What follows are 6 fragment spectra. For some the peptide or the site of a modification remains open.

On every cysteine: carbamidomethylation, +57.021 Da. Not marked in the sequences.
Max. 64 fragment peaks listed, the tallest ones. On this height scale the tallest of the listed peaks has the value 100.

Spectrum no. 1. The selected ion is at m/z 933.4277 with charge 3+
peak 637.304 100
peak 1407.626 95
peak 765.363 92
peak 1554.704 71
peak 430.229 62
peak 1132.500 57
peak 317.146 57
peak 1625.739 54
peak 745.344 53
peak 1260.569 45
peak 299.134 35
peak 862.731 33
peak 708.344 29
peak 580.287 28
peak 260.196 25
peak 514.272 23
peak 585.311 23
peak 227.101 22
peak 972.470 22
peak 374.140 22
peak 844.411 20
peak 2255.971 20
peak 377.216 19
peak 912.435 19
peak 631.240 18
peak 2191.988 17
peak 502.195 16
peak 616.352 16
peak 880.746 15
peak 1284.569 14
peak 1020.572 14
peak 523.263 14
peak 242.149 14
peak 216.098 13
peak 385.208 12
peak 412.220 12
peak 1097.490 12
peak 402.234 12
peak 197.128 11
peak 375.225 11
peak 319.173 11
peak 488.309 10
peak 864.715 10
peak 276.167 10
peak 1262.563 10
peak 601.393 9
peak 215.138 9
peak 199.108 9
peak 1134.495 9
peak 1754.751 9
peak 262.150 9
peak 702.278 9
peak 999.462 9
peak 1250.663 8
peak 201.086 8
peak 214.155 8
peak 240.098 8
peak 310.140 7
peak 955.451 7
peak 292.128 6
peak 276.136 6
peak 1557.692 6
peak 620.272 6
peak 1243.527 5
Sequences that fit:
1. TSQLIPEM[Oxidation]QEAFFQCQVCAHTTR (99%)
Error: -0.3 ppm
Bonds covered: 15 of 22
Fragment ions:
peak 637.304 100 [n/a]
peak 1407.626 95 [y11]
peak 765.363 92 [n/a]
peak 1554.704 71 [y12]
peak 430.229 62 [b4]
peak 1132.500 57 [y9]
peak 317.146 57 [b3]
peak 1625.739 54 [y13]
peak 745.344 53 [y6]
peak 1260.569 45 [y10]
peak 299.134 35 [b3-H2O]
peak 862.731 33 [n/a]
peak 708.344 29 [n/a]
peak 580.287 28 [n/a]
peak 260.196 25 [n/a]
peak 514.272 23 [y4]
peak 585.311 23 [y5]
peak 227.101 22 [int PE]
peak 972.470 22 [y8]
peak 374.140 22 [int PEM[Oxidation]]
peak 844.411 20 [y7]
peak 2255.971 20 [y18]
peak 377.216 19 [y3]
peak 912.435 19 [n/a]
peak 631.240 18 [int PEM[Oxidation]QE]
peak 2191.988 17 [n/a]
peak 502.195 16 [int PEM[Oxidation]Q]
peak 616.352 16 [n/a]
peak 880.746 15 [n/a]
peak 1284.569 14 [n/a]
peak 1020.572 14 [n/a]
peak 523.263 14 [n/a]
peak 242.149 14 [int QL]
peak 216.098 13 [int SQ]
peak 385.208 12 [n/a]
peak 412.220 12 [b4-H2O]
peak 1097.490 12 [n/a]
peak 402.234 12 [a4]
peak 197.128 11 [n/a]
peak 375.225 11 [n/a]
peak 319.173 11 [n/a]
peak 488.309 10 [n/a]
peak 864.715 10 [n/a]
peak 276.167 10 [y2]
peak 1262.563 10 [n/a]
peak 601.393 9 [n/a]
peak 215.138 9 [n/a]
peak 199.108 9 [int PE-CO]
peak 1134.495 9 [n/a]
peak 1754.751 9 [n/a]
peak 262.150 9 [n/a]
peak 702.278 9 [int PEM[Oxidation]QEA]
peak 999.462 9 [n/a]
peak 1250.663 8 [n/a]
peak 201.086 8 [int EA]
peak 214.155 8 [int QL-CO]
peak 240.098 8 [n/a]
peak 310.140 7 [n/a]
peak 955.451 7 [y8-NH3]
peak 292.128 6 [n/a]
peak 276.136 6 [int FQ]
peak 1557.692 6 [n/a]
peak 620.272 6 [n/a]
peak 1243.527 5 [y10-NH3]

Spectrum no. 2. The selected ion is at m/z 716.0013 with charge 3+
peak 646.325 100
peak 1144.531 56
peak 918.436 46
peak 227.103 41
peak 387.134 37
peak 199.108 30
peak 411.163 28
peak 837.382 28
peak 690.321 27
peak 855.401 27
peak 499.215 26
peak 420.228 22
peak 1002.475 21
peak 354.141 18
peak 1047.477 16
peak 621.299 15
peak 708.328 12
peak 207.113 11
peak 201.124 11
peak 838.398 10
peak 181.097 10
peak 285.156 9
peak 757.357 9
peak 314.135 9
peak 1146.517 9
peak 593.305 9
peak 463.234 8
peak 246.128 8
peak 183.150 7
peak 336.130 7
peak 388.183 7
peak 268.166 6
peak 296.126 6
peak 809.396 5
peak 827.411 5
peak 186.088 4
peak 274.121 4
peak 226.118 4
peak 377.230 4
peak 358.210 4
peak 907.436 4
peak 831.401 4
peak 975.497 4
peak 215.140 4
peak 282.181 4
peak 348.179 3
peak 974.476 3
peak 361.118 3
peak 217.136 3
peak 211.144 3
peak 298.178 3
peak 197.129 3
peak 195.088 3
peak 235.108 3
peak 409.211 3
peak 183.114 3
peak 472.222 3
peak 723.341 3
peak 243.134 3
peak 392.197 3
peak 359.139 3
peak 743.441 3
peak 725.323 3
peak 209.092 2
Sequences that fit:
1. SEHGPISFFPESGQPECLK (99%)
Error: -0.8 ppm
Bonds covered: 11 of 18
Fragment ions:
peak 646.325 100 [y5]
peak 1144.531 56 [y10]
peak 918.436 46 [y8]
peak 227.103 41 [int PE]
peak 387.134 37 [int PEC]
peak 199.108 30 [int PE-CO]
peak 411.163 28 [b4]
peak 837.382 28 [b8-H2O]
peak 690.321 27 [b7-H2O]
peak 855.401 27 [b8]
peak 499.215 26 [int PESGQ]
peak 420.228 22 [y3]
peak 1002.475 21 [b9]
peak 354.141 18 [b3]
peak 1047.477 16 [y9]
peak 621.299 15 [b6]
peak 708.328 12 [b7]
peak 207.113 11 [int SF-CO]
peak 201.124 11 [int IS]
peak 838.398 10 [n/a]
peak 181.097 10 [n/a]
peak 285.156 9 [n/a]
peak 757.357 9 [y6-NH3]
peak 314.135 9 [int PES]
peak 1146.517 9 [n/a]
peak 593.305 9 [a6]
peak 463.234 8 [n/a]
peak 246.128 8 [int CL-CO]
peak 183.150 7 [int PI-CO]
peak 336.130 7 [b3-H2O]
peak 388.183 7 [n/a]
peak 268.166 6 [int GPI]
peak 296.126 6 [int PES-H2O]
peak 809.396 5 [n/a]
peak 827.411 5 [a8]
peak 186.088 4 [int GQ]
peak 274.121 4 [int CL]
peak 226.118 4 [int QP]
peak 377.230 4 [n/a]
peak 358.210 4 [n/a]
peak 907.436 4 [n/a]
peak 831.401 4 [y7]
peak 975.497 4 [n/a]
peak 215.140 4 [n/a]
peak 282.181 4 [n/a]
peak 348.179 3 [n/a]
peak 974.476 3 [a9]
peak 361.118 3 [n/a]
peak 217.136 3 [n/a]
peak 211.144 3 [int PI]
peak 298.178 3 [int PIS]
peak 197.129 3 [n/a]
peak 195.088 3 [int HG]
peak 235.108 3 [int SF]
peak 409.211 3 [n/a]
peak 183.114 3 [int IS-H2O]
peak 472.222 3 [n/a]
peak 723.341 3 [n/a]
peak 243.134 3 [n/a]
peak 392.197 3 [int FFP]
peak 359.139 3 [n/a]
peak 743.441 3 [n/a]
peak 725.323 3 [n/a]
peak 209.092 2 [int PE-H2O]

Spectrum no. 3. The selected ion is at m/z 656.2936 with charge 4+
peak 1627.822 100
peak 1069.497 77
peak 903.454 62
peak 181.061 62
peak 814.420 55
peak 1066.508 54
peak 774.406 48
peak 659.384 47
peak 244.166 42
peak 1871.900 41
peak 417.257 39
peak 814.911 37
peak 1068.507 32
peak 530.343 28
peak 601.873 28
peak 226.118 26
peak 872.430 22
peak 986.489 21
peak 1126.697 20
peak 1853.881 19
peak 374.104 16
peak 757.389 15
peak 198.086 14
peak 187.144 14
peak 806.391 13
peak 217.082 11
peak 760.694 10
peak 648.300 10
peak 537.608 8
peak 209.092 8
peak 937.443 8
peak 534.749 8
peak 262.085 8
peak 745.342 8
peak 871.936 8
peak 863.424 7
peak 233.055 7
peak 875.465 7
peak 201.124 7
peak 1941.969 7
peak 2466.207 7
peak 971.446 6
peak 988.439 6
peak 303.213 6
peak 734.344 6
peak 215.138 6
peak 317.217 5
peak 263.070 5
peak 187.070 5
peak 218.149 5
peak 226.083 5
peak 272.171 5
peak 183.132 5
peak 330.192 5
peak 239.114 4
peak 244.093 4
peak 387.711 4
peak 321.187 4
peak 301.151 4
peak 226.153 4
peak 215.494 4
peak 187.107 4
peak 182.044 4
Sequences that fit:
1. SQLSLTEEDDSGINDEDDVENLGK (60%)
2. something else (40%)
Fragment ions:
peak 1627.822 100 [n/a]
peak 1069.497 77 [n/a]
peak 903.454 62 [n/a]
peak 181.061 62 [n/a]
peak 814.420 55 [n/a]
peak 1066.508 54 [n/a]
peak 774.406 48 [y7]
peak 659.384 47 [y6]
peak 244.166 42 [n/a]
peak 1871.900 41 [n/a]
peak 417.257 39 [n/a]
peak 814.911 37 [n/a]
peak 1068.507 32 [n/a]
peak 530.343 28 [n/a]
peak 601.873 28 [n/a]
peak 226.118 26 [n/a]
peak 872.430 22 [n/a]
peak 986.489 21 [n/a]
peak 1126.697 20 [n/a]
peak 1853.881 19 [n/a]
peak 374.104 16 [n/a]
peak 757.389 15 [n/a]
peak 198.086 14 [b2-H2O]
peak 187.144 14 [n/a]
peak 806.391 13 [n/a]
peak 217.082 11 [n/a]
peak 760.694 10 [n/a]
peak 648.300 10 [n/a]
peak 537.608 8 [n/a]
peak 209.092 8 [n/a]
peak 937.443 8 [n/a]
peak 534.749 8 [n/a]
peak 262.085 8 [n/a]
peak 745.342 8 [n/a]
peak 871.936 8 [n/a]
peak 863.424 7 [n/a]
peak 233.055 7 [n/a]
peak 875.465 7 [n/a]
peak 201.124 7 [n/a]
peak 1941.969 7 [n/a]
peak 2466.207 7 [n/a]
peak 971.446 6 [n/a]
peak 988.439 6 [n/a]
peak 303.213 6 [n/a]
peak 734.344 6 [n/a]
peak 215.138 6 [n/a]
peak 317.217 5 [y3]
peak 263.070 5 [n/a]
peak 187.070 5 [n/a]
peak 218.149 5 [n/a]
peak 226.083 5 [n/a]
peak 272.171 5 [n/a]
peak 183.132 5 [n/a]
peak 330.192 5 [y6(2+)]
peak 239.114 4 [n/a]
peak 244.093 4 [n/a]
peak 387.711 4 [n/a]
peak 321.187 4 [y6-H2O(2+)]
peak 301.151 4 [n/a]
peak 226.153 4 [n/a]
peak 215.494 4 [n/a]
peak 187.107 4 [y2-NH3]
peak 182.044 4 [n/a]

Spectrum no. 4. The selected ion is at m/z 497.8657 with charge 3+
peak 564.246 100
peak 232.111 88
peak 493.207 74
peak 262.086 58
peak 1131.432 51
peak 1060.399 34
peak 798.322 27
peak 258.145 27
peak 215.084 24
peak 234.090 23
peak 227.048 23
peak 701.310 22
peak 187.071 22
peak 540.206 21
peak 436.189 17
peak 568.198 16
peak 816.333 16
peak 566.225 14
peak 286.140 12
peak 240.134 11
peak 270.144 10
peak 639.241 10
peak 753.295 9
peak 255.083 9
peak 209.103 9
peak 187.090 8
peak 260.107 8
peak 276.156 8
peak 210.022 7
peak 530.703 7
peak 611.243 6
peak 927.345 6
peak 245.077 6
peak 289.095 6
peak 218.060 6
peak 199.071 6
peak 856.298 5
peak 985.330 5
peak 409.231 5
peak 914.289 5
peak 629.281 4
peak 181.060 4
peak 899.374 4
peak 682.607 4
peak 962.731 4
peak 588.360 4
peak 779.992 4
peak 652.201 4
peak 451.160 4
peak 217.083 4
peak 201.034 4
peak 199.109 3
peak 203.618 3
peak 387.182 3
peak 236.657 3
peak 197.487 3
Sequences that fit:
1. GSWTCELCCYR (60%)
2. something else (40%)
Fragment ions:
peak 564.246 100 [n/a]
peak 232.111 88 [n/a]
peak 493.207 74 [n/a]
peak 262.086 58 [n/a]
peak 1131.432 51 [n/a]
peak 1060.399 34 [y7]
peak 798.322 27 [n/a]
peak 258.145 27 [n/a]
peak 215.084 24 [n/a]
peak 234.090 23 [n/a]
peak 227.048 23 [n/a]
peak 701.310 22 [n/a]
peak 187.071 22 [n/a]
peak 540.206 21 [n/a]
peak 436.189 17 [n/a]
peak 568.198 16 [n/a]
peak 816.333 16 [b7-H2O]
peak 566.225 14 [n/a]
peak 286.140 12 [n/a]
peak 240.134 11 [n/a]
peak 270.144 10 [n/a]
peak 639.241 10 [n/a]
peak 753.295 9 [n/a]
peak 255.083 9 [n/a]
peak 209.103 9 [n/a]
peak 187.090 8 [n/a]
peak 260.107 8 [n/a]
peak 276.156 8 [n/a]
peak 210.022 7 [n/a]
peak 530.703 7 [y7(2+)]
peak 611.243 6 [n/a]
peak 927.345 6 [n/a]
peak 245.077 6 [n/a]
peak 289.095 6 [n/a]
peak 218.060 6 [n/a]
peak 199.071 6 [n/a]
peak 856.298 5 [n/a]
peak 985.330 5 [n/a]
peak 409.231 5 [n/a]
peak 914.289 5 [n/a]
peak 629.281 4 [n/a]
peak 181.060 4 [n/a]
peak 899.374 4 [n/a]
peak 682.607 4 [n/a]
peak 962.731 4 [n/a]
peak 588.360 4 [n/a]
peak 779.992 4 [n/a]
peak 652.201 4 [n/a]
peak 451.160 4 [n/a]
peak 217.083 4 [n/a]
peak 201.034 4 [n/a]
peak 199.109 3 [n/a]
peak 203.618 3 [n/a]
peak 387.182 3 [n/a]
peak 236.657 3 [n/a]
peak 197.487 3 [n/a]

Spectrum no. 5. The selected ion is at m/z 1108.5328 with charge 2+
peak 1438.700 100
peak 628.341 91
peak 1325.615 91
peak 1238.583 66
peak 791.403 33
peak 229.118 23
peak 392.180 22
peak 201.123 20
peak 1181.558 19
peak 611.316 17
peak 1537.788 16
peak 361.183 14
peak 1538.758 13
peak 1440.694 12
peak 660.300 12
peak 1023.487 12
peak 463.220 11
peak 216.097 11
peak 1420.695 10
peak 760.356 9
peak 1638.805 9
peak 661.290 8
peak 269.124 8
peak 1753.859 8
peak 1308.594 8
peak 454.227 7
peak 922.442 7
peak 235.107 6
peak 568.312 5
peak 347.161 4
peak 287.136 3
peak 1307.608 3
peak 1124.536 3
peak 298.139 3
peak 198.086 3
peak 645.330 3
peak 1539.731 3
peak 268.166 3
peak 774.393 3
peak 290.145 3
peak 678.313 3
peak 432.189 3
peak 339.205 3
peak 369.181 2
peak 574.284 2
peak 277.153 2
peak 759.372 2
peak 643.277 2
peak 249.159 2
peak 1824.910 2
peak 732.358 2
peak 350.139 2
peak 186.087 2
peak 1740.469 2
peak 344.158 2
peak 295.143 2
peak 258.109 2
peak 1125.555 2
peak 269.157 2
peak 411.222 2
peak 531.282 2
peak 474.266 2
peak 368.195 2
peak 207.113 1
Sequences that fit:
1. DLYANTVLSGGTTMYPGIADR with an M+1 precursor (90%)
Bonds covered: 18 of 20
Fragment ions:
peak 1438.700 100 [y14]
peak 628.341 91 [y6]
peak 1325.615 91 [y13]
peak 1238.583 66 [y12]
peak 791.403 33 [y7]
peak 229.118 23 [b2]
peak 392.180 22 [b3]
peak 201.123 20 [a2]
peak 1181.558 19 [y11]
peak 611.316 17 [y6-NH3]
peak 1537.788 16 [n/a]
peak 361.183 14 [y3]
peak 1538.758 13 [n/a]
peak 1440.694 12 [n/a]
peak 660.300 12 [b6-H2O]
peak 1023.487 12 [y9]
peak 463.220 11 [b4]
peak 216.097 11 [int NT]
peak 1420.695 10 [y14-H2O]
peak 760.356 9 [b7-NH3]
peak 1638.805 9 [y16]
peak 661.290 8 [b6-NH3]
peak 269.124 8 [int ANT-H2O]
peak 1753.859 8 [n/a]
peak 1308.594 8 [y13-NH3]
peak 454.227 7 [int PGIAD]
peak 922.442 7 [y8]
peak 235.107 6 [int YA]
peak 568.312 5 [n/a]
peak 347.161 4 [n/a]
peak 287.136 3 [int ANT]
peak 1307.608 3 [y13-H2O]
peak 1124.536 3 [y10]
peak 298.139 3 [n/a]
peak 198.086 3 [int NT-H2O]
peak 645.330 3 [n/a]
peak 1539.731 3 [n/a]
peak 268.166 3 [int PGI]
peak 774.393 3 [n/a]
peak 290.145 3 [y2]
peak 678.313 3 [b6]
peak 432.189 3 [n/a]
peak 339.205 3 [int PGIA]
peak 369.181 2 [n/a]
peak 574.284 2 [n/a]
peak 277.153 2 [int LY]
peak 759.372 2 [b7-H2O]
peak 643.277 2 [n/a]
peak 249.159 2 [int LY-CO]
peak 1824.910 2 [n/a]
peak 732.358 2 [n/a]
peak 350.139 2 [n/a]
peak 186.087 2 [int AN]
peak 1740.469 2 [n/a]
peak 344.158 2 [y3-NH3]
peak 295.143 2 [n/a]
peak 258.109 2 [n/a]
peak 1125.555 2 [n/a]
peak 269.157 2 [n/a]
peak 411.222 2 [n/a]
peak 531.282 2 [y5]
peak 474.266 2 [y4]
peak 368.195 2 [n/a]
peak 207.113 1 [int YA-CO]

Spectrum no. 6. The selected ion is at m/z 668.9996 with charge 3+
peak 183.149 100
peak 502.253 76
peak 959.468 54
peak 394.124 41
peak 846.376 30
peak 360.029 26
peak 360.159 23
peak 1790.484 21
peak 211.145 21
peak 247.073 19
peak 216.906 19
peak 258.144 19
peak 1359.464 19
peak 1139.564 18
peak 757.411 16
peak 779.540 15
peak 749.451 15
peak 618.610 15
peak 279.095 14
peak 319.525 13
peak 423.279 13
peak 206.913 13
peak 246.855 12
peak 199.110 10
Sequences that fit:
1. YDDMLVVPIIENTPEEK (90%)
Error: +0.4 ppm
Bonds covered: 5 of 16
Fragment ions:
peak 183.149 100 [n/a]
peak 502.253 76 [y4]
peak 959.468 54 [y8]
peak 394.124 41 [b3]
peak 846.376 30 [y7]
peak 360.029 26 [n/a]
peak 360.159 23 [int DML]
peak 1790.484 21 [n/a]
peak 211.145 21 [n/a]
peak 247.073 19 [n/a]
peak 216.906 19 [n/a]
peak 258.144 19 [y2-H2O]
peak 1359.464 19 [n/a]
peak 1139.564 18 [n/a]
peak 757.411 16 [n/a]
peak 779.540 15 [n/a]
peak 749.451 15 [n/a]
peak 618.610 15 [n/a]
peak 279.095 14 [b2]
peak 319.525 13 [n/a]
peak 423.279 13 [n/a]
peak 206.913 13 [n/a]
peak 246.855 12 [n/a]
peak 199.110 10 [n/a]

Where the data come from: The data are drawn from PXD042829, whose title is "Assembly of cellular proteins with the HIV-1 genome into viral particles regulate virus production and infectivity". In terms of species, the sample is from Homo sapiens. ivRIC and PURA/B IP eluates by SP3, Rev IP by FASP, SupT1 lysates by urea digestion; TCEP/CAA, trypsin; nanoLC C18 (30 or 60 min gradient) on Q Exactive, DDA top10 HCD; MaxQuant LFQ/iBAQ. Proteins were digested with trypsin. Data were collected on Q Exactive. Fragment peaks have been charge-reduced to 1+ wherever their charge could be determined.